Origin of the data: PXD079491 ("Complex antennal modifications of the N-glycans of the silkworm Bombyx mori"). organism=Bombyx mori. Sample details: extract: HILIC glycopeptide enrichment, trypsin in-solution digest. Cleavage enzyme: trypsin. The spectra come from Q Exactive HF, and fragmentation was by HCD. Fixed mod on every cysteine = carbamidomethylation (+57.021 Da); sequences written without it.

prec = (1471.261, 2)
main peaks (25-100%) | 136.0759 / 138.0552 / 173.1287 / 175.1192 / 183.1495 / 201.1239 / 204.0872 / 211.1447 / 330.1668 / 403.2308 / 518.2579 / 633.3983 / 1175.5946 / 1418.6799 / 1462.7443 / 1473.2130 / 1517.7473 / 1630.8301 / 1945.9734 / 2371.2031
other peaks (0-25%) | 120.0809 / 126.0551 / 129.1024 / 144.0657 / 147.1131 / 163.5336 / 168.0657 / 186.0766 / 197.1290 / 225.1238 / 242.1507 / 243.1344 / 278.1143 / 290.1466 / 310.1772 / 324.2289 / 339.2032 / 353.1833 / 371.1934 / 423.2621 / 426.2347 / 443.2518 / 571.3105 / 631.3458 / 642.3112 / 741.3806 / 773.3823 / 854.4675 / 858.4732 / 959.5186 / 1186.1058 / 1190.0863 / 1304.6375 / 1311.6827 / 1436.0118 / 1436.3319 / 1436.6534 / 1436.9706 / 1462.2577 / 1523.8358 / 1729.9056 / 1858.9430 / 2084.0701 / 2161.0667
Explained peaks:
  175.1192 y1+ +R
  290.1466 y2+ +D
  403.2308 y3+ +I
  518.2579 y4+ +D
  631.3458 y5+ +I
  858.4732 y7+ +NL
  959.5186 y8+ +T
  1175.5946 y10+ +SE
  1304.6375 y11+ +E
  1418.6799 y12+ +N
  1517.7473 y13+ +V
  1630.8301 y14+ +L
  1729.9056 y15+ +V
  1858.9430 y16+ +E
  1945.9734 y17+ +S
  2161.0667 y19+ +SQ
  2371.2031 y21+ +PL
  1186.1058 y21++
  201.1239 b2+ +SI
  330.1668 b3+ +E
  443.2518 b4+ +L
  571.3105 b5+ +Q
  1311.6827 b12+
  1523.8358 b14+ +LV
  173.1287 a2+
  1462.2577 p-H2O++
  1462.7443 p-NH3++
  183.1495 int(PL-CO)
  211.1447 int(PL)
  225.1238 int(IE-H2O)
  242.1507 int(LQ)
  243.1344 int(IE)
  339.2032 int(LQP)
  353.1833 int(ELQ-H2O)
  371.1934 int(ELQ)
  426.2347 int(QPLS)
  642.3112 int(PLSQSE)
Rank 1: SIELQPLSQSEVLVNESETNLIDIDR
Confidence: secure
Intensity explained: 65% | Bonds covered: 20 of 25 | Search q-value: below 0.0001 | Protein match: Titin-like protein (Bmtitin1, Q8T102) | Residues: 3090-3115 | Taxon: Bombyx mori